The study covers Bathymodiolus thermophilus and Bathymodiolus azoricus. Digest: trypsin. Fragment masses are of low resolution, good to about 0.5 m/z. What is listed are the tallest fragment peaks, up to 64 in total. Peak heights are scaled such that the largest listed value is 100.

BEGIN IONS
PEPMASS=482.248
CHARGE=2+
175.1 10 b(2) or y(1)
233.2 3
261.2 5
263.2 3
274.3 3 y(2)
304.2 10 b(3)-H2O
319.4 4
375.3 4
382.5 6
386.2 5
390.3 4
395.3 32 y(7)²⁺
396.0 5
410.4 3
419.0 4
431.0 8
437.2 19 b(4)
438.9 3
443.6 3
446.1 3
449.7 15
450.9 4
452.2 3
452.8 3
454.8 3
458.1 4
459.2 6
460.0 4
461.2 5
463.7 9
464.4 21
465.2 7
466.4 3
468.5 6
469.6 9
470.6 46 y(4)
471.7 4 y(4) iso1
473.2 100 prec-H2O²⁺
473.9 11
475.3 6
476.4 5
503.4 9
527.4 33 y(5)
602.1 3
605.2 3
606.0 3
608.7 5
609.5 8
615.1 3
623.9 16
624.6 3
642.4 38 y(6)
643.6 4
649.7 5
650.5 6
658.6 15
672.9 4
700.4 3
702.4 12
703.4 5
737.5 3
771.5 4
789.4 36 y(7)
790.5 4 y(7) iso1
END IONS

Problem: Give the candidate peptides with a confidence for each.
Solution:
  SSFDGPVVR (confident, 99%)

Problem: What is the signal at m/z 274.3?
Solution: m/z 274.3 corresponds to y(2), i.e. the last 2 residues (VR), charge 1+.

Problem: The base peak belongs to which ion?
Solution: Ion prec-H2O²⁺ is the peak at m/z 473.2: the whole peptide after loss of water.

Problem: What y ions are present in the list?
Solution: y2, y4, y5, y6 and y7.

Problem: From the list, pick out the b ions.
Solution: b4.